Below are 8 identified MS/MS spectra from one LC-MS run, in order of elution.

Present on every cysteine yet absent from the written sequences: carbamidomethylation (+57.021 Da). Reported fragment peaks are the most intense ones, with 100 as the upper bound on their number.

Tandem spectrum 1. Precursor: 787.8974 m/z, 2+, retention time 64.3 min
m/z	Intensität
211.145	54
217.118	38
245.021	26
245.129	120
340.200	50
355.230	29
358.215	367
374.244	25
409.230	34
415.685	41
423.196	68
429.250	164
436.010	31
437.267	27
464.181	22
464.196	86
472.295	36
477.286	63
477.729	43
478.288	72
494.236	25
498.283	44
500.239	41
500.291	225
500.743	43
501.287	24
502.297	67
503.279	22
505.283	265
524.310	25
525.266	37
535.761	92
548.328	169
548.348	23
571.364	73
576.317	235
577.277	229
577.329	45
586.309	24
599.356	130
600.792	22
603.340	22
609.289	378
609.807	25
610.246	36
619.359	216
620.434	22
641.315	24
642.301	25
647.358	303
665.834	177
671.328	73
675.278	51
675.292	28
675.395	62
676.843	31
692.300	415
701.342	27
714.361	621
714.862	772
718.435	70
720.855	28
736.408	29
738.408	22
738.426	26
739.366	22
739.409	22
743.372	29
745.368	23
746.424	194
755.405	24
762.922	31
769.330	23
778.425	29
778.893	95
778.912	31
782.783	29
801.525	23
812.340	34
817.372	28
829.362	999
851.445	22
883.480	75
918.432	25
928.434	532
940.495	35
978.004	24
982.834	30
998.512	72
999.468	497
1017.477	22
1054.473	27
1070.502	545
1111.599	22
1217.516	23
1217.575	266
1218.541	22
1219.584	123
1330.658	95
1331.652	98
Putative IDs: {"FPLFAAVHDICER": "99%"}
Mods: only the fixed ones
Observed mass: 1573.780 Da
Residues the ladder does not order: C11-R13
Peaks accounted for: internal PL at 211.145; b2+ at 245.129; b3-H2O+ at 340.200; b3+ at 358.215; internal PLFA at 429.250; y3+ at 464.196; a4+ at 477.286; y8++ at 500.239; internal PLFAA at 500.291; y8++ 13C at 500.743; b4+ at 505.283; y9++ at 535.761; a5+ at 548.328; b5+ at 576.317; y4+ at 577.277; internal PLFAAV at 599.356; y10++ at 609.289; a6+ at 619.359; b6+ at 647.358; y11++ at 665.834; y5-NH3+ at 675.278; y5+ at 692.300; y12++ at 714.361; y12++ 13C at 714.862; a7+ at 718.435; b7+ at 746.424; p-H2O++ at 778.893; y6-NH3+ at 812.340; y6+ at 829.362; b8+ at 883.480; y7+ at 928.434; b9+ at 998.512; y8+ at 999.468; y9+ at 1070.502; b10+ at 1111.599; y10+ at 1217.575; y11+ at 1330.658; y11+ 13C at 1331.652

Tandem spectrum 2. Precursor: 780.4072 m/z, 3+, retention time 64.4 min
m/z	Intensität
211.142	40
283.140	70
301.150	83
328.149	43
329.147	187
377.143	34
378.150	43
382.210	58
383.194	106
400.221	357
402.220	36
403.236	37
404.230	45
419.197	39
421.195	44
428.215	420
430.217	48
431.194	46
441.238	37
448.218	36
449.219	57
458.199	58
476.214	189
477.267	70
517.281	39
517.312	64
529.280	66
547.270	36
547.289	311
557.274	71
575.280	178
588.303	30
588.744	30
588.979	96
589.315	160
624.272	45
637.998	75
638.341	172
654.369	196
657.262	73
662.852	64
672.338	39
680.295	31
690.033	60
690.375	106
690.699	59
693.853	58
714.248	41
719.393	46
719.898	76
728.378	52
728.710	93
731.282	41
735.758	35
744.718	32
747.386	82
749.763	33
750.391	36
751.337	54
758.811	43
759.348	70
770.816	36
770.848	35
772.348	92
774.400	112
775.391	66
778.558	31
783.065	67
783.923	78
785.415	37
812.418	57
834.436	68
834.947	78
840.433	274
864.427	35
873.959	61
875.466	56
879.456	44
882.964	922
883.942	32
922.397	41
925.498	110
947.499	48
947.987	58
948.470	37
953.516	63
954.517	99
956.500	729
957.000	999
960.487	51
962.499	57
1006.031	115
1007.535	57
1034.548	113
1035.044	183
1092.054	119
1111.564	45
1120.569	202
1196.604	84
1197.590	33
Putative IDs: {"VGDGVFPTELKNEIGEHLQTR": "99%"}
Mods: none
Observed mass: 2338.200 Da
Residues the ladder does not order: N12-E13, G15-E16, Q19-R21
Peaks accounted for: a4+ at 301.150; internal PTE at 328.149; b4+ at 329.147; a5+ at 400.221; y3+ at 404.230; b5+ at 428.215; y8++ at 477.267; y4+ at 517.312; a6+ at 547.289; b6-H2O+ at 557.274; b6+ at 575.280; y5+ at 654.369; y11++ at 662.852; b7+ at 672.338; y18+++ at 690.033; b13++ at 693.853; y12++ at 719.393; y12++ 13C at 719.898; y19+++ at 728.378; y19+++ 13C at 728.710; y20+++ at 747.386; b14++ at 750.391; p-H2O+++ at 774.400; y13++ at 783.923; y14++ at 834.436; y7+ at 840.433; y15-H2O++ at 873.959; y15++ at 882.964; y16-H2O++ at 947.499; y16-NH3++ at 947.987; y8+ at 953.516; y16++ at 956.500; y16++ 13C at 957.000; y17++ at 1006.031; y18++ at 1034.548; y18++ 13C at 1035.044; y19++ at 1092.054; y20-H2O++ at 1111.564; y20++ at 1120.569; y10+ at 1196.604

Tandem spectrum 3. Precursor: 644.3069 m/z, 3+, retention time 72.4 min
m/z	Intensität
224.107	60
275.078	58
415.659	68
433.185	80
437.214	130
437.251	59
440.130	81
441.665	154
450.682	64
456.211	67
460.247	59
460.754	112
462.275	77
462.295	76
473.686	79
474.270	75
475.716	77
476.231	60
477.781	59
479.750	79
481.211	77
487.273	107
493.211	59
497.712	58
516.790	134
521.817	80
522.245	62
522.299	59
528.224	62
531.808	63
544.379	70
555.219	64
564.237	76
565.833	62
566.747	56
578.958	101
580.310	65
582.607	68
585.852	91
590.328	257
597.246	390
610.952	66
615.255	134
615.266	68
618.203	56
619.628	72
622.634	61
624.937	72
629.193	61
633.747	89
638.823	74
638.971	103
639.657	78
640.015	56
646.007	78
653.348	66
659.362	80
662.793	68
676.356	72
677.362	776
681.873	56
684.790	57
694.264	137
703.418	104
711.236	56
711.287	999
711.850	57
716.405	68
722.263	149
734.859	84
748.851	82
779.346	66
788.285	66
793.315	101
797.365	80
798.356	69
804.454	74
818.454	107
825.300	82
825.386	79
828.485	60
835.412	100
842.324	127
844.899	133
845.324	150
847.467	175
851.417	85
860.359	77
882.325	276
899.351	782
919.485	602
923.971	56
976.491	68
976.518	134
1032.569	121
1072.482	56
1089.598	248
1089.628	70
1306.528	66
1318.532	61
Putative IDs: {"LEPHLLTDLGMNCFDR": "99%"}
Mods: only the fixed ones
Observed mass: 1929.899 Da
Residues the ladder does not order: L1-E2, P3-L5, F14-R16
Peaks accounted for: internal NC at 275.078; y3+ at 437.214; y7-NH3++ at 441.665; b8++ at 460.247; y8-H2O++ at 497.712; b9++ at 516.790; y9-H2O++ at 555.219; y9++ at 564.237; b5+ at 590.328; y4+ at 597.246; y11-NH3++ at 662.793; internal PHLLTD at 677.362; y5-NH3+ at 694.264; b6+ at 703.418; y5+ at 711.287; b7+ at 804.454; y6-NH3+ at 825.300; y6+ at 842.324; y14++ at 844.899; y7-NH3+ at 882.325; y7+ at 899.351; b8+ at 919.485; b9+ at 1032.569; b10+ at 1089.598

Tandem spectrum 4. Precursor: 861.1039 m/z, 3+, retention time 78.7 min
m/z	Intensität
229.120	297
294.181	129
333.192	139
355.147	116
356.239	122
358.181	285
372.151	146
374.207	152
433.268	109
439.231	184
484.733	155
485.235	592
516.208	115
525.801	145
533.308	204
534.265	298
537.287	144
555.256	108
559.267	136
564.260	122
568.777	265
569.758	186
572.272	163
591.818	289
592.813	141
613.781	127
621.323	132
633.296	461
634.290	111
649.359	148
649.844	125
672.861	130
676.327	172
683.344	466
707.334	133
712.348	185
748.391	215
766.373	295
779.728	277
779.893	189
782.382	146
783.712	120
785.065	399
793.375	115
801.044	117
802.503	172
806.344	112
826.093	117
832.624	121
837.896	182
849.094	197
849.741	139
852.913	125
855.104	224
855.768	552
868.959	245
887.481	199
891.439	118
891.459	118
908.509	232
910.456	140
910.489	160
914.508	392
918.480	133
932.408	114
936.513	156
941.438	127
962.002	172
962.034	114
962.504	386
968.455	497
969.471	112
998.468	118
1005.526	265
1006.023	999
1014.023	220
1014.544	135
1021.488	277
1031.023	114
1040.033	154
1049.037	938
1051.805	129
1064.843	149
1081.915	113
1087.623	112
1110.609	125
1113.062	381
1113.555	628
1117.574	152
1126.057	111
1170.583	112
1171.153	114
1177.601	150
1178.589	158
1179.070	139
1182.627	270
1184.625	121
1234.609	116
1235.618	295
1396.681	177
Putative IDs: {"LDQQSSSVSLLRDEDPTLQFFR": "99%"}
Mods: none
Observed mass: 2580.290 Da
Residues the ladder does not order: S9-L11, D13-E14, P16-R22
Peaks accounted for: b2+ at 229.120; internal DQQ at 372.151; b4+ at 485.235; internal RDED at 516.208; b5+ at 572.272; y10++ at 634.290; y11++ at 712.348; b14++ at 779.893; y20+++ at 785.065; p-H2O+++ at 855.104; y14++ at 868.959; y7-NH3+ at 891.459; y7+ at 908.509; y15++ at 918.480; y16++ at 962.002; y16++ 13C at 962.504; y17++ at 1005.526; y18-H2O++ at 1040.033; y18++ at 1049.037; y19++ at 1113.062; y19++ 13C at 1113.555; y21++ at 1234.609
Further peaks fit a co-eluting peptide: HGLEVTEMAVSELPGNPNAVWTVK, 3+, precursor 860.10. Ions: y4+ at 533.308; b7+ at 766.373; y8+ at 914.508; b9+ at 968.455; y11+ at 1182.627; b13+ at 1396.681

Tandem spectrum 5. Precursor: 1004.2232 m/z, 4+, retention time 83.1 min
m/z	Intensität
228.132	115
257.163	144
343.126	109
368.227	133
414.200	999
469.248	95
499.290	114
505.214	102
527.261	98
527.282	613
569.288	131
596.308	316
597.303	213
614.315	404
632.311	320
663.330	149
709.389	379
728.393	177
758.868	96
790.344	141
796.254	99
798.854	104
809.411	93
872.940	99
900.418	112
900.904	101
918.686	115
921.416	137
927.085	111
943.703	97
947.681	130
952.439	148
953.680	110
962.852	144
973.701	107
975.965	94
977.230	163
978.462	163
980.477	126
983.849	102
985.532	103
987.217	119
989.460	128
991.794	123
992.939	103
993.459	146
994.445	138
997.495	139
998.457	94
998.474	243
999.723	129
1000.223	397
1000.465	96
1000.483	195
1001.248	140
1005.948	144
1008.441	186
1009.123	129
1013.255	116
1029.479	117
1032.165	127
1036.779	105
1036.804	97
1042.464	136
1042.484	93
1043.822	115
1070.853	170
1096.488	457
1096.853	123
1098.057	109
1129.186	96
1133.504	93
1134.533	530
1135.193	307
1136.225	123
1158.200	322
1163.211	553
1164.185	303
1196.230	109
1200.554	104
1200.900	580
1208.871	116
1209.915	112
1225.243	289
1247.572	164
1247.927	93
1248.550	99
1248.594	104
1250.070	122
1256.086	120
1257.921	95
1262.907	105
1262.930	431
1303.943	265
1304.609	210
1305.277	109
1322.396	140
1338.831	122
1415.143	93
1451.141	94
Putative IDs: {"NLDALSIYTGHTMVVEDVAWHCTHPTIFGSVGDDQK": "90%"}
Mods: only the fixed ones
Observed mass: 4012.864 Da
Residues the ladder does not order: N1-L2, Y8-G10, T12-V14, V15-E16, D17-A19, W20-H24, P25-I27, F28-K36
Peaks accounted for: b2+ at 228.132; y2-H2O+ at 257.163; b4+ at 414.200; a5+ at 499.290; b5+ at 527.282; b6-H2O+ at 596.308; b6+ at 614.315; y12++ at 632.311; b7-H2O+ at 709.389; b14++ at 758.868; b16++ at 872.940; y33++++ at 918.686; y9+ at 952.439; y26+++ at 989.460; y17++ at 992.939; p-H2O++++ at 999.723; y29+++ at 1096.488; y31+++ at 1163.211; y32+++ at 1200.900; b22-NH3++ at 1248.550; y34+++ at 1262.930; y25++ at 1415.143

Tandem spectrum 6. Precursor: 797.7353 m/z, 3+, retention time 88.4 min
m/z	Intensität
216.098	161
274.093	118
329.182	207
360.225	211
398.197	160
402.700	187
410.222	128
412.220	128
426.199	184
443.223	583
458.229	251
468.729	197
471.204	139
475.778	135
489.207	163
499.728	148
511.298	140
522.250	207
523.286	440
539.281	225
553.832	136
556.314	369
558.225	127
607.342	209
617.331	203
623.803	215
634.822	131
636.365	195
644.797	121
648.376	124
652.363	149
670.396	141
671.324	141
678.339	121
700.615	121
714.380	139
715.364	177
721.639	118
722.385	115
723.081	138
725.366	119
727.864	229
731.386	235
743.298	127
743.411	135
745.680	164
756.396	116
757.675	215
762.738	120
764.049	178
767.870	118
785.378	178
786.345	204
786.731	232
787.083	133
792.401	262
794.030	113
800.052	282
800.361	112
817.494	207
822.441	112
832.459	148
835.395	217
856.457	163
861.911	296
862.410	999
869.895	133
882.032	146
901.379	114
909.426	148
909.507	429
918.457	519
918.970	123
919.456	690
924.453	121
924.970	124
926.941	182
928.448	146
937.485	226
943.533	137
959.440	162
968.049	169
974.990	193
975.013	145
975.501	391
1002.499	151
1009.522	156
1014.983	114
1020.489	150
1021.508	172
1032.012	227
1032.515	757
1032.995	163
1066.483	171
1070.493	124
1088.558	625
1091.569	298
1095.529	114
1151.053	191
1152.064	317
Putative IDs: {"TNLNLLSAHFDDIDWIYVNK": "99%"}
Mods: none
Observed mass: 2390.184 Da
Residues the ladder does not order: S7-D12, V18-K20
Peaks accounted for: b2+ at 216.098; b3+ at 329.182; y3+ at 360.225; b4-NH3+ at 426.199; b4+ at 443.223; y4+ at 523.286; b5-NH3+ at 539.281; b5+ at 556.314; y5+ at 636.365; b6-NH3+ at 652.363; b12++ at 671.324; b13++ at 727.864; y19+++ at 764.049; b14++ at 785.378; y6+ at 822.441; y14++ at 861.911; b15-NH3++ at 869.895; y15++ at 918.457; y7-H2O+ at 919.456; y7+ at 937.485; y16++ at 974.990; y17++ at 1032.012; y18++ at 1088.558

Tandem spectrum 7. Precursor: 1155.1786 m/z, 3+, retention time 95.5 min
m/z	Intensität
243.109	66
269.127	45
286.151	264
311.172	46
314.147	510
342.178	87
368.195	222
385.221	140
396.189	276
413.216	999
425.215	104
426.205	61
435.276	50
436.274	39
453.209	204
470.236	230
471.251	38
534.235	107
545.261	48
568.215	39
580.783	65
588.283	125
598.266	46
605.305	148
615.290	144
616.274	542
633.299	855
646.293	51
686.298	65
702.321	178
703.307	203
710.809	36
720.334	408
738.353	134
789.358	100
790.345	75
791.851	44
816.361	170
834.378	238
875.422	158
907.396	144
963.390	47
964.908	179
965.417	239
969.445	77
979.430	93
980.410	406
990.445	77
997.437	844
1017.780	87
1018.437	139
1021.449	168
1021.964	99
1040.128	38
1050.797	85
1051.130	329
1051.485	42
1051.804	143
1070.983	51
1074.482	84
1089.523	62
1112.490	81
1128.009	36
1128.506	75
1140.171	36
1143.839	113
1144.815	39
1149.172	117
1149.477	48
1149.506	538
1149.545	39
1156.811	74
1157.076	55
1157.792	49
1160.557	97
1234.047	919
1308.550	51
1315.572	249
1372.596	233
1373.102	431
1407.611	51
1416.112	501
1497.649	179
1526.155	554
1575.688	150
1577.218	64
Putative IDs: {"GANAVGYSNYPDNVIDAFCQM[Oxidation]AVDHGMDIFR": "99%"}
Mods: oxidation on M21
Observed mass: 3462.514 Da
Residues the ladder does not order: G1-A2, P11-D12, A17-M21, G26-D28, I29-R31
Peaks accounted for: b3+ at 243.109; a4+ at 286.151; b4+ at 314.147; internal NAVG at 342.178; a5+ at 385.221; b5-NH3+ at 396.189; b5+ at 413.216; y3+ at 435.276; b6-NH3+ at 453.209; b6+ at 470.236; y9++ at 545.261; y10++ at 580.783; a7+ at 605.305; b7-H2O+ at 615.290; b7-NH3+ at 616.274; b7+ at 633.299; b8-H2O+ at 702.321; b8-NH3+ at 703.307; b8+ at 720.334; y6+ at 738.353; b9-H2O+ at 816.361; b9+ at 834.378; y7+ at 875.422; y15++ at 907.396; y16++ at 964.908; y16++ 13C at 965.417; a10+ at 969.445; b10-H2O+ at 979.430; b10-NH3+ at 980.410; y8+ at 990.445; b10+ at 997.437; y17++ at 1021.449; y18++ at 1070.983; y28+++ at 1074.482; y9+ at 1089.523; y29+++ at 1112.490; y19++ at 1128.009; y19++ 13C at 1128.506; p-H2O+++ at 1149.172; p-NH3+++ at 1149.506; y10+ at 1160.557; y21++ at 1234.047; y22++ at 1315.572; y23++ at 1372.596; y23++ 13C at 1373.102; y24-NH3++ at 1407.611; y24++ at 1416.112; y25++ at 1497.649; y26++ at 1526.155; y27++ at 1575.688

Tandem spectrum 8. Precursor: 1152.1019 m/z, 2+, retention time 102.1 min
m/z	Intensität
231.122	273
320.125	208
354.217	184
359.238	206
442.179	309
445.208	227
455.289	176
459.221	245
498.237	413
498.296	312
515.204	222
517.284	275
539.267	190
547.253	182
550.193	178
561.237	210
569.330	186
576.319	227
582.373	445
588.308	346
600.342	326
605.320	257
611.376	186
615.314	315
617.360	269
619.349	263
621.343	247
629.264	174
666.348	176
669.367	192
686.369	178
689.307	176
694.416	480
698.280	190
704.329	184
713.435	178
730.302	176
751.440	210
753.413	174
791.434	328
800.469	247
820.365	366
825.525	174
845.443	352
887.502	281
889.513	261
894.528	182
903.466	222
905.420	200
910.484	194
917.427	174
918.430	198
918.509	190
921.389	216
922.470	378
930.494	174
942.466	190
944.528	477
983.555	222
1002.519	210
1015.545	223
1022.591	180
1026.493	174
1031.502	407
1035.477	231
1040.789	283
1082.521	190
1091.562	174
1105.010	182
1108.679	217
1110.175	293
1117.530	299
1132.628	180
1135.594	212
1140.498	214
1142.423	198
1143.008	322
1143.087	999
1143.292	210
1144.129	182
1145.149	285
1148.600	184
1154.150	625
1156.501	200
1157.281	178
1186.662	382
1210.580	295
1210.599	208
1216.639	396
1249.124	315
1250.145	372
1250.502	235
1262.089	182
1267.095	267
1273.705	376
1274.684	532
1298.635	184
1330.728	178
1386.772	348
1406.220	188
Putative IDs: {"EKDGMWAVLSWLSVLANIDR": "90%"}
Mods: none
Observed mass: 2302.189 Da
Residues the ladder does not order: E1-M5, W6-V8, W11-L12, V14-L15, N17-R20
Peaks accounted for: y4+ at 517.284; b5+ at 561.237; y5+ at 588.308; b6-NH3+ at 730.302; y7+ at 800.469; y8+ at 887.502; b8+ at 917.427; b8+ 13C at 918.430; b17-NH3++ at 942.466; y9-NH3+ at 983.555; b10+ at 1117.530; p-H2O++ at 1143.087; y10+ at 1186.662; y11+ at 1273.705; y12+ at 1386.772

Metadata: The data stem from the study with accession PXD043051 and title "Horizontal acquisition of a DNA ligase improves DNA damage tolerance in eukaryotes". The sample was obtained from Adineta vaga. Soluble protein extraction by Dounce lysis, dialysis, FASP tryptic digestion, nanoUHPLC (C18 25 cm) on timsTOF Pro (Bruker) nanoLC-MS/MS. Experimental condition: material: whole animal soluble protein extract. Protein cleavage by trypsin. The mass spectrometer was timsTOF Pro.